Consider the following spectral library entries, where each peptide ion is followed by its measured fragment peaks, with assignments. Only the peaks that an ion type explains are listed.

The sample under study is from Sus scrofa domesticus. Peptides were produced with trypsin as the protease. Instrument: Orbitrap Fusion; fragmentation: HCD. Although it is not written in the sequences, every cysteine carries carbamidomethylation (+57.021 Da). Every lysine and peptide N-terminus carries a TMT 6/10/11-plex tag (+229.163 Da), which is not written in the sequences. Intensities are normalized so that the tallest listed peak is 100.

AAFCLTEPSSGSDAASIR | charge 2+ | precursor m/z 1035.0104
175.118	50	y1
230.169	100	whole tag
273.212	26	a1
288.202	7	y2
301.207	41	b1
344.249	14	a2
372.244	37	b2
491.317	11	a3
517.308	58	y5
519.311	31	b3
651.347	19	a4
679.341	46	b4
764.433	8	a5
792.424	26	b5
863.421	8	y9
893.471	21	b6
994.516	9	a7
1004.501	17	b7-H2O
1022.513	38	b7
1047.501	67	y11
1277.591	12	y13
Reliability: 99%

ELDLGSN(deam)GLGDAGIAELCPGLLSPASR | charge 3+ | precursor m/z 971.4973
133.043	10	imm C(cam)
175.119	21	y1
230.170	100	whole tag
242.149	10	int(AGI)
244.093	9	int(GDA)
268.166	10	int(PGL)
430.240	26	y4
517.273	31	y5
587.323	28	b3
630.356	19	y6
700.406	23	b4
757.430	17	b5
800.464	10	y8
844.461	13	b6
897.514	82	y9
959.486	29	b7
1016.509	44	b8
1057.544	45	y10
1111.588	26	b9-H2O
1129.590	18	b9
1170.628	12	y11
1299.667	9	y12
1301.647	11	b11
1370.713	14	y13
Reliability: 98%